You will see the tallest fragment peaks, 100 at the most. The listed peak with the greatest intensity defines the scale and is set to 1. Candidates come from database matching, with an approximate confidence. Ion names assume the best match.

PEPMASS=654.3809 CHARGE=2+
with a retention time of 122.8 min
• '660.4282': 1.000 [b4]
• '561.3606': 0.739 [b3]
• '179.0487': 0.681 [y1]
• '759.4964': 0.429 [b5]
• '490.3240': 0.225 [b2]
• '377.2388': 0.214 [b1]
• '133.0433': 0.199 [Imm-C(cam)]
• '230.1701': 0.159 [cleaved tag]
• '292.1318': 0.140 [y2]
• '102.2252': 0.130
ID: [+229.1629]-FLAVVVSALC[+57.0215], near certain
Chemical formula: C58[13C]4H103N12[15N]O15S | Bond coverage: 7 of 9 | Measured neutral mass: 1306.747 Da | Specificity: one end was not made by the enzyme

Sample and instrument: Material from Danio rerio was analysed. The peptides result from digestion with trypsin. Which instrument? Q Exactive.